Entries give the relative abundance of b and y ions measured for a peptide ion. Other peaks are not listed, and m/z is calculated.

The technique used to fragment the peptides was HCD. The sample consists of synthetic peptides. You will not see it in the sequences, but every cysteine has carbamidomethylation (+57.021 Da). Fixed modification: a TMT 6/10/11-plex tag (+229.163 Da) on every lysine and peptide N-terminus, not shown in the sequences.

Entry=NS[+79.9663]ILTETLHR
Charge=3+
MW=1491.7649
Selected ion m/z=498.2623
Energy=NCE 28
869.484 = 4 y7
756.400 = 36 y6
737.380 = 15 b4
659.834 = 1 b9^2
655.352 = 26 y5
624.296 = 8 b3
526.310 = 100 y4
511.211 = 6 b2
491.788 = 2 y8^2
435.246 = 12 y7^2
425.262 = 11 y3
378.704 = 31 y6^2
344.213 = 2 b1
328.180 = 6 y5^2
312.178 = 11 y2
263.658 = 9 y4^2
213.135 = 2 y3^2
175.119 = 11 y1
156.593 = 1 y2^2
$$$$

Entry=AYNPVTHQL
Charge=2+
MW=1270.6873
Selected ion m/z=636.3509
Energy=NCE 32
1012.541 = 14 b7
875.482 = 93 b6
774.435 = 76 b5
694.388 = 6 y6
675.366 = 17 b4
578.314 = 100 b3
570.804 = 80 b8^2
506.774 = 35 b7^2
498.267 = 36 y4
464.271 = 15 b2
397.219 = 55 y3
301.207 = 11 b1
260.160 = 21 y2
132.102 = 3 y1
$$$$

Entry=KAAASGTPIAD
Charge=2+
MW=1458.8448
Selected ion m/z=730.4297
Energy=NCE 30
1045.641 = 36 b7
944.593 = 5 b6
887.571 = 3 b5
800.539 = 4 b4
729.502 = 3 b3
663.911 = 68 b10^2
658.465 = 2 b2
628.392 = 100 b9^2
587.428 = 2 b1
571.850 = 6 b8^2
523.324 = 81 b7^2
516.266 = 1 y5
472.800 = 6 b6^2
444.289 = 5 b5^2
415.219 = 34 y4
318.166 = 2 y3
205.082 = 3 y2
$$$$

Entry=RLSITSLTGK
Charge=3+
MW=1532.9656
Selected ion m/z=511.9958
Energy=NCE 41
1158.704 = 2 b9
1000.635 = 2 b7
887.551 = 16 b6
835.509 = 7 y6
800.519 = 5 b5
734.461 = 19 y5
699.471 = 3 b4
647.429 = 12 y4
586.387 = 8 b3
551.345 = 7 b8^2
534.345 = 100 y3
500.821 = 6 b7^2
444.279 = 32 b6^2
433.297 = 84 y2
400.763 = 15 b5^2
386.271 = 8 b1
376.276 = 28 y1
350.239 = 3 b4^2
293.697 = 16 b3^2
267.676 = 2 y3^2
193.639 = 8 b1^2
$$$$

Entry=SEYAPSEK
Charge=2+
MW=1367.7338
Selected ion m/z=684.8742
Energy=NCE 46
923.504 = 5 y6
864.430 = 4 b6
760.440 = 11 y5
689.403 = 60 y4
680.345 = 28 b4
609.308 = 72 b3
592.350 = 12 y3
505.318 = 12 y2
446.245 = 100 b2
376.276 = 32 y1
317.202 = 33 b1
$$$$

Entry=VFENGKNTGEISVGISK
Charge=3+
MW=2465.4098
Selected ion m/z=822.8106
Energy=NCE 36
1333.752 = 10 y11
1219.710 = 10 y10
1118.662 = 30 y9
1069.597 = 50 y16^2
1046.078 = 10 b16^2
1002.562 = 20 b15^2
996.062 = 10 y15^2
946.020 = 40 b14^2
932.598 = 30 y7
931.541 = 30 y14^2
917.509 = 20 b13^2
874.520 = 10 y13^2
867.975 = 60 b12^2
824.459 = 40 b11^2
819.514 = 70 y6
767.917 = 100 b10^2
732.482 = 30 y5
719.393 = 20 b4
703.396 = 20 b9^2
674.885 = 10 b8^2
633.413 = 100 y4
624.361 = 20 b7^2
605.350 = 20 b3
576.392 = 20 y3
476.307 = 20 b2
463.308 = 60 y2
376.276 = 90 y1
329.239 = 60 b1
$$$$

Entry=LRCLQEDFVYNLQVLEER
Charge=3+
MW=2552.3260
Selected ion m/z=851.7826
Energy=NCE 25
1409.742 = 25 y11
1163.605 = 50 y9
1000.542 = 25 y8
954.996 = 25 b13^2
890.966 = 25 b12^2
834.424 = 50 b11^2
777.403 = 25 b10^2
773.415 = 25 y6
695.871 = 75 b9^2
646.337 = 50 b8^2
572.803 = 100 b7^2
$$$$

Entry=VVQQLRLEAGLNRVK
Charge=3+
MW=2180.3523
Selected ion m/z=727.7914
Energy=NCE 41
1228.757 = 6 y9
1115.673 = 8 y8
986.631 = 17 y7
927.068 = 17 y14^2
915.594 = 6 y6
877.534 = 6 y13^2
854.015 = 6 b13^2
813.504 = 5 y12^2
797.508 = 9 b5
775.964 = 10 b12^2
745.488 = 3 y4
718.943 = 11 b11^2
684.424 = 36 b4
662.401 = 8 b10^2
631.445 = 3 y3
614.882 = 6 y9^2
598.372 = 17 b8^2
558.340 = 3 y8^2
556.366 = 26 b3
493.819 = 26 y7^2
477.308 = 16 b6^2
475.344 = 28 y2
428.307 = 36 b2
376.276 = 100 y1
329.239 = 66 b1
316.226 = 3 y3^2
$$$$

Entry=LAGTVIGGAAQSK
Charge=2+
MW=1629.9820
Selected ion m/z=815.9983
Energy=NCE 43
969.593 = 3 b9
960.568 = 4 y8
898.556 = 12 b8
847.484 = 10 y7
841.534 = 7 b7
790.462 = 5 y6
784.513 = 8 b6
733.441 = 3 y5
671.429 = 31 b5
662.403 = 8 y4
591.366 = 10 y3
572.361 = 92 b4
471.313 = 64 b3
463.308 = 28 y2
414.291 = 55 b2
376.276 = 29 y1
343.254 = 100 b1
$$$$